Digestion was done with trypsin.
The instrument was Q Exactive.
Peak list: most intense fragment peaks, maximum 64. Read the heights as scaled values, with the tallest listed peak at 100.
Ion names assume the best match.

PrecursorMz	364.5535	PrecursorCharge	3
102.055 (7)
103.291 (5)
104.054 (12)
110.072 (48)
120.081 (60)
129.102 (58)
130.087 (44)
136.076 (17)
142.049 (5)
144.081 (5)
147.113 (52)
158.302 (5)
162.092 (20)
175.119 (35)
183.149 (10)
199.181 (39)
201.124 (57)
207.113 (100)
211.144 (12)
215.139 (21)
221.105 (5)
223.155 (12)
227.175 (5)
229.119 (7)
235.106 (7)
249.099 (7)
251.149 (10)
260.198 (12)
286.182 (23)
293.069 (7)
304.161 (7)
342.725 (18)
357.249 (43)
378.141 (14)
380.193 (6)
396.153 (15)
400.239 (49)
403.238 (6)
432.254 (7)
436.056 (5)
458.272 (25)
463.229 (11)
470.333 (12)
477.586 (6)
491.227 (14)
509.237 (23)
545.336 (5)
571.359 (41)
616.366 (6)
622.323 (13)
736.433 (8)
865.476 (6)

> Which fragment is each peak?
129.10 y1-H2O; 147.11 y1; 110.07 Imm-H; 130.09 y1-NH3; 357.25 y3; 199.18 a2; 509.24 int. LEEH; 396.15 int. EEH; 378.14 int. EEH-H2O; 622.32 b5; 260.20 y2; 470.33 y4; 736.43 y6; 102.06 Imm-E; 865.48 y7; 380.19 int. EHL; 227.18 b2

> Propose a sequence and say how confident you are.
LLEEHLPLK [confident, 99%]

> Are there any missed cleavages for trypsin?
No.

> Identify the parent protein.
Ribosomal RNA small subunit methyltransferase A (rsmA, P37468), residues 140 to 148.

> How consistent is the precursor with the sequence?
The calculated m/z equals 364.5535; accordingly, the error equals 0.0 ppm.

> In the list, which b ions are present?
b2 and b5.